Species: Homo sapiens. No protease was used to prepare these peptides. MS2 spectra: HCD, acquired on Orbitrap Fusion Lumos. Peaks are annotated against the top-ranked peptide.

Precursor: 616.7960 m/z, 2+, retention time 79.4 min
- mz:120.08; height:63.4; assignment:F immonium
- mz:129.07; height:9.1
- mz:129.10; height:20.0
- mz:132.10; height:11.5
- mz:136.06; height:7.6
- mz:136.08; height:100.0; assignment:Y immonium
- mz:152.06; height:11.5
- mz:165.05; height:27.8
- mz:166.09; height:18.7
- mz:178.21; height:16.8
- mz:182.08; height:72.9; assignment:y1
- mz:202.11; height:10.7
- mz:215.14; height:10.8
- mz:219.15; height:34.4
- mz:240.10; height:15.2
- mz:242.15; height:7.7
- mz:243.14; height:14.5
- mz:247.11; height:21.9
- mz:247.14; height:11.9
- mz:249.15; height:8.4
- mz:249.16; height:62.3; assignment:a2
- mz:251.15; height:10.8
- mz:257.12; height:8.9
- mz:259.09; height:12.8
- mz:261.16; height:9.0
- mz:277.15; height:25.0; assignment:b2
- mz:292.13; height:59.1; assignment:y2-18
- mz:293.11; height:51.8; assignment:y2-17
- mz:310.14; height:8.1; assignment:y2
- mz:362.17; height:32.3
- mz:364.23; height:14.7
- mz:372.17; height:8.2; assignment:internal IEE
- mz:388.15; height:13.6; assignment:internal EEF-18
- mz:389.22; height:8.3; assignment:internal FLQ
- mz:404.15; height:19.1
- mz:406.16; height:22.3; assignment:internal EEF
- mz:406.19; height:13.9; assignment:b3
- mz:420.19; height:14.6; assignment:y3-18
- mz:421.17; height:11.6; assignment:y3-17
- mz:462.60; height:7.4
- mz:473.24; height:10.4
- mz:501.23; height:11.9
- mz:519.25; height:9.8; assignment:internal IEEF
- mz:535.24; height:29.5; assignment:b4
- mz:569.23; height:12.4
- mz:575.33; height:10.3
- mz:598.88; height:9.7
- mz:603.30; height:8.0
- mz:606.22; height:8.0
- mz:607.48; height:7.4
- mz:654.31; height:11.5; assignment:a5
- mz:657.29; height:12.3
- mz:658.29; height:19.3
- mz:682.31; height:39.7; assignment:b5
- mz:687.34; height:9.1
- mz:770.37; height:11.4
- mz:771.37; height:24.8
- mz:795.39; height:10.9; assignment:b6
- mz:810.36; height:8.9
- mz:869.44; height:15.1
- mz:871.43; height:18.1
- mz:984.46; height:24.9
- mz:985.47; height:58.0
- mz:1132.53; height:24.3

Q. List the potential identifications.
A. YIEEFLQQY
Certainty: almost certain

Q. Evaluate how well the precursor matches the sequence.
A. Computed m/z 616.7953, giving +1.1 ppm error.

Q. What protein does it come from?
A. Protein SDA1 homolog (SDAD1, Q9NVU7), residues 27 to 35.